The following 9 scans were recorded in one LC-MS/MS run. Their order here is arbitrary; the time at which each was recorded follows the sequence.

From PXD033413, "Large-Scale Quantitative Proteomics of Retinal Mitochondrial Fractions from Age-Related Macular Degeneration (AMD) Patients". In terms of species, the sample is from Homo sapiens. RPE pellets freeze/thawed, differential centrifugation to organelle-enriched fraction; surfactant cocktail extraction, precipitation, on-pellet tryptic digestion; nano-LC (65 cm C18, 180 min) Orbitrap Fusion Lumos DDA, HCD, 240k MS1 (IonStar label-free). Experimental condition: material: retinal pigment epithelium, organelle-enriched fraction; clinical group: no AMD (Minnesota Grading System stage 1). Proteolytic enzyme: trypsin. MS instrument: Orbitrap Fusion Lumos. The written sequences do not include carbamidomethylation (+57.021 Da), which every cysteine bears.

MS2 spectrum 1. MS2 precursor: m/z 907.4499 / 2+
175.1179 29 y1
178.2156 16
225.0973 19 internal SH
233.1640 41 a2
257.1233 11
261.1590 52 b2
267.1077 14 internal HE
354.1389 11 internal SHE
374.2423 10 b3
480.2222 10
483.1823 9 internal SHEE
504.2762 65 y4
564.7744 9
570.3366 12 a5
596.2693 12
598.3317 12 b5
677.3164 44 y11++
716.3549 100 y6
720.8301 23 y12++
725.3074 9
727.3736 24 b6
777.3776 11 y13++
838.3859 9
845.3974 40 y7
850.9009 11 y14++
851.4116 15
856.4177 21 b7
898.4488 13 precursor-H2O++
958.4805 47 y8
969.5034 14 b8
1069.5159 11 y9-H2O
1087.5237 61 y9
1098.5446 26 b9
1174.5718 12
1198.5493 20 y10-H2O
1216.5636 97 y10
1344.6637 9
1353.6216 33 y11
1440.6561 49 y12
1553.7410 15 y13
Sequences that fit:
- IFLSHEELEPDSIER - 99%
Retention time: 68.3 min

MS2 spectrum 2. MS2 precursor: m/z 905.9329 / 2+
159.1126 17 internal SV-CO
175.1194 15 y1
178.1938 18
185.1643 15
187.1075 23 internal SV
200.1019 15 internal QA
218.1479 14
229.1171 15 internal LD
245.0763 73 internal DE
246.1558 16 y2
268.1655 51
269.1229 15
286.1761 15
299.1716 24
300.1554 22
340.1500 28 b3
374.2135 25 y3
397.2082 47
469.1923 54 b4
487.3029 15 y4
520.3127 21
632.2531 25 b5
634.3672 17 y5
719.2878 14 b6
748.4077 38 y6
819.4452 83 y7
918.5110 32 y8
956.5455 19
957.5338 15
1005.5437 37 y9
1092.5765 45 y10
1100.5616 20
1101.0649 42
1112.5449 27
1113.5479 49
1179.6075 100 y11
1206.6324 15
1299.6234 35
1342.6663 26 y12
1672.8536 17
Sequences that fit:
- (-17.03)-QLDEYSSSVANFLQAR - 99%
Retention time: 139.4 min

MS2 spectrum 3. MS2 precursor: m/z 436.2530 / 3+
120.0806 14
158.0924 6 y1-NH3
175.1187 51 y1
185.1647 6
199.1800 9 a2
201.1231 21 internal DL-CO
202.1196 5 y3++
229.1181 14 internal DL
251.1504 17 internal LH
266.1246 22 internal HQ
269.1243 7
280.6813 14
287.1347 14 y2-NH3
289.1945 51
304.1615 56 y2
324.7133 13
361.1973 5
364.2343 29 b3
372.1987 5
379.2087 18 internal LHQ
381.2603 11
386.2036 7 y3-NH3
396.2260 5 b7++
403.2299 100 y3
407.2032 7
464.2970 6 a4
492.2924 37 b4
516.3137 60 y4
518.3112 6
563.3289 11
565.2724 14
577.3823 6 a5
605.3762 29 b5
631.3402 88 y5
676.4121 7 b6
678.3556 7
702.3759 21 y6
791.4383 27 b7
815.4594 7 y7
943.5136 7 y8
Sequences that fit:
- LLHQLADLVER - 99%
Retention time: 73.2 min

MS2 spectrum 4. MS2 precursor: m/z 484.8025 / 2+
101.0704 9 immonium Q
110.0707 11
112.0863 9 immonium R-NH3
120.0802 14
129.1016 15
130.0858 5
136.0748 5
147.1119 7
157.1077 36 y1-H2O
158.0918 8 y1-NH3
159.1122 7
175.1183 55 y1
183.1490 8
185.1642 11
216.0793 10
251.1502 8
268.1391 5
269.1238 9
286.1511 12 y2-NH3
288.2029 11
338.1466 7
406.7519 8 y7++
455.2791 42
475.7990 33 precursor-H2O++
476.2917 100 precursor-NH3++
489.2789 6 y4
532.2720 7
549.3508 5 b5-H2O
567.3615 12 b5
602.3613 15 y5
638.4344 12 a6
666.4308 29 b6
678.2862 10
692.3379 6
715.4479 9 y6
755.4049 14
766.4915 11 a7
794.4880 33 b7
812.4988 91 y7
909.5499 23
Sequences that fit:
- RPILSVQR - 99%
Retention time: 29.3 min

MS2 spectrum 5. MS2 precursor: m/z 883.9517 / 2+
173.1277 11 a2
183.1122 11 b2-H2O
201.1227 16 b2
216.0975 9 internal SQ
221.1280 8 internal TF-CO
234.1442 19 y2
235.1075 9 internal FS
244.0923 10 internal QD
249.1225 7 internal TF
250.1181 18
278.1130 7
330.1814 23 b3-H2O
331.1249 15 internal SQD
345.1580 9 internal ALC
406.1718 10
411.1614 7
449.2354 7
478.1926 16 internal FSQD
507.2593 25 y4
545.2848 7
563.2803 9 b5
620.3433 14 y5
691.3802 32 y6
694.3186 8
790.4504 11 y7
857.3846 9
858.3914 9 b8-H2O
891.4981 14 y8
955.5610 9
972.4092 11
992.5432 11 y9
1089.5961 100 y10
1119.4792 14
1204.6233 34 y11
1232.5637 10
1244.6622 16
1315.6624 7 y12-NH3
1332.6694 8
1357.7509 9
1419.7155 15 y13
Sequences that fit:
- VTFSQDPTTVALCISK - 99%
Probable co-eluting peptide: NYQQLFDYMNSQSK (2+, m/z 883.39): b2 278.1130, b3 406.1718, y4 449.2354, y6 694.3186, y7 857.3846, y8 972.4092, y9 1119.4792, y10 1232.5637
Retention time: 89.4 min

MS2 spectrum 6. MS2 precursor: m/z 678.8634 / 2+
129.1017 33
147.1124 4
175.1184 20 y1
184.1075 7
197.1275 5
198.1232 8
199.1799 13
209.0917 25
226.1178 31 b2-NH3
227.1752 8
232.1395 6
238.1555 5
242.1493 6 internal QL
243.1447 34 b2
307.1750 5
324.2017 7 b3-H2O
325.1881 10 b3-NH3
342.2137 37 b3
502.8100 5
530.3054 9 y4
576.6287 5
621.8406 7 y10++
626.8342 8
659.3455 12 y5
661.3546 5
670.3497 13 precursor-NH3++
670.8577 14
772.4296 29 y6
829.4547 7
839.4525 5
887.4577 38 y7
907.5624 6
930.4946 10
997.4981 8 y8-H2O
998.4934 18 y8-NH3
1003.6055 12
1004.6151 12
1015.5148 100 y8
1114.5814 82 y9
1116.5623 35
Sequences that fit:
- NKVQDLENQLR - 99%
Retention time: 43.7 min

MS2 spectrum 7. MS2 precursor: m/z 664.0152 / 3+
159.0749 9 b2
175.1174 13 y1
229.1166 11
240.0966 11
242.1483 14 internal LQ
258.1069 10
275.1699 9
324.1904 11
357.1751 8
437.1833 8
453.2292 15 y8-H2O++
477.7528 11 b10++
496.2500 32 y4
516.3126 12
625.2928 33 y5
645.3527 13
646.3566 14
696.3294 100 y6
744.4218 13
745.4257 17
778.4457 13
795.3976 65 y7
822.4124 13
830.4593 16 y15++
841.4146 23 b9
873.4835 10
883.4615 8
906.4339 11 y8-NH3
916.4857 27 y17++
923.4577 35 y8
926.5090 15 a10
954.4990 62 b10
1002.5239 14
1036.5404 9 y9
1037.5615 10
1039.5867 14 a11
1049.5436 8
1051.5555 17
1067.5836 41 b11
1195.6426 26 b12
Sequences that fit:
- ASGDSARPVLLQVAESAYR - 99%
Retention time: 86.7 min

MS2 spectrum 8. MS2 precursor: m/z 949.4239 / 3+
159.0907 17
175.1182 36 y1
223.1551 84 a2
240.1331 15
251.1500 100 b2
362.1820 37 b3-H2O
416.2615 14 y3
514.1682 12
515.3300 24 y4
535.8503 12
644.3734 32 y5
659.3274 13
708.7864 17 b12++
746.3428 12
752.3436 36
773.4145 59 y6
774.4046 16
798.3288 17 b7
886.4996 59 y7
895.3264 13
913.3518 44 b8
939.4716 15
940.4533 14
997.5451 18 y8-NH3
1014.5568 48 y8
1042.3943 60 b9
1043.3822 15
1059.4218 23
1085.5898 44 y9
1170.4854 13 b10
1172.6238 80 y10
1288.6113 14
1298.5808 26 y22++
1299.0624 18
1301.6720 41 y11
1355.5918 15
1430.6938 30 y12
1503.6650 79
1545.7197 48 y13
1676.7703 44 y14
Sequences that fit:
- HLESSDEDEKMDEESAQIEEVLQR - 99%
Retention time: 78.0 min

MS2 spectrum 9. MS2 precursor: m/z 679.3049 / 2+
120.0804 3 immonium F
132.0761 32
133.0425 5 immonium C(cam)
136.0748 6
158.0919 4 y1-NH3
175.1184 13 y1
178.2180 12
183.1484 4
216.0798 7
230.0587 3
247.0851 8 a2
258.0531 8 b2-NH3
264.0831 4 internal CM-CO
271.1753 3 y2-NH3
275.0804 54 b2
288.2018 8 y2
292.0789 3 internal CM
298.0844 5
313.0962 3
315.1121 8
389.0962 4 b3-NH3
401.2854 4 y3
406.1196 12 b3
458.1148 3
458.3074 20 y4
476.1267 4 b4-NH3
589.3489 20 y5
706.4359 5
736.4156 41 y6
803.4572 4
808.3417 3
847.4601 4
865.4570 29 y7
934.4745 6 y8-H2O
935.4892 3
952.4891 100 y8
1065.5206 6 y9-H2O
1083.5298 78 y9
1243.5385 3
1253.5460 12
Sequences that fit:
- NCMSEFMGLIR - 99%
Retention time: 113.7 min